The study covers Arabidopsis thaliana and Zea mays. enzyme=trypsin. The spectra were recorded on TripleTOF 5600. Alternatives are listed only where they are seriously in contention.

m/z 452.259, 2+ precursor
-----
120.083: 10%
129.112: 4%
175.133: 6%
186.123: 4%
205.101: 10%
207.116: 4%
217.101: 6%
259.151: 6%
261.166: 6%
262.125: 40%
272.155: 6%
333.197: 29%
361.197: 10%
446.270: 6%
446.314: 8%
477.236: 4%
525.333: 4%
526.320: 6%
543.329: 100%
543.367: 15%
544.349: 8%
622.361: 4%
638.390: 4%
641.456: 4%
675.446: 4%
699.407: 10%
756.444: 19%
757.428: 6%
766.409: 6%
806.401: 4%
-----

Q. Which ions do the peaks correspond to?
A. 446.270 y4+; 543.329 y5+ +P; 272.155 y5++; 699.407 y7+ +GV; 756.444 y8+ +G; 205.101 b2+ +FG; 262.125 b3+ +G; 361.197 b4+ +V; 525.333 y5-H2O+; 526.320 y5-NH3+; 333.197 a4+; 120.083 imm(F); 129.112 imm(R)

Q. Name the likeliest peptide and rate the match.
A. FGGVPSALR
Est. probability: 99%

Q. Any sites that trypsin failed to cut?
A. Zero missed sites.